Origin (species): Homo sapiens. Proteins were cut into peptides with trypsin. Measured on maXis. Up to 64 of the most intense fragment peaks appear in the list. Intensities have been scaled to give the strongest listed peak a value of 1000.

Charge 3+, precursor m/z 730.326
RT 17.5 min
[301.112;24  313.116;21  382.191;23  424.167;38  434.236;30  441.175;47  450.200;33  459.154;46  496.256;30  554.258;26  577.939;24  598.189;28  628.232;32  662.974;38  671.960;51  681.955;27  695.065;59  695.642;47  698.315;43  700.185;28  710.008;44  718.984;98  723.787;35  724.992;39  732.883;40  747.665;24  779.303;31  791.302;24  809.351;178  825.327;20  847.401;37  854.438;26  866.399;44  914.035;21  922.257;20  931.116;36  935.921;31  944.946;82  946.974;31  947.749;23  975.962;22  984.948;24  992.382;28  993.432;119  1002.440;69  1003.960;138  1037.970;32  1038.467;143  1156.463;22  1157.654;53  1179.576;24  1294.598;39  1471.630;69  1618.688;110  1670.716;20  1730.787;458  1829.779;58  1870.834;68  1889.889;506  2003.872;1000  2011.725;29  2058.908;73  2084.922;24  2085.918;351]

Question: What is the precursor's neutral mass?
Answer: In daltons, 2187.956, from (m/z − 1.00728) × 3.

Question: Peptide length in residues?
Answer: 18 residues in total.

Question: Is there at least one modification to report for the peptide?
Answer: Yes, the peptide has carbamidomethylation on C7.

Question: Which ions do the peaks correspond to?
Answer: 434.236 y3+ | 854.438 y6+ | 496.256 y7++ | 1179.576 y9+ | 1294.598 y10+ | 809.351 y12++ | 1730.787 y13+ | 944.946 y15++ | 2003.872 y16+ | 1002.440 y16++ | 1037.970 y17++ | 301.112 b3+ | 1870.834 y15-H2O+ | 935.921 y15-H2O++ | 993.432 y16-H2O++ | 441.175 b5-H2O+ | 554.258 b6-H2O+ | 992.382 b9-H2O+

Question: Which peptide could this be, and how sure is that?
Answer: NADGTIC[Carbamidomethyl]YDSTHYKETWK
Match confidence: 99%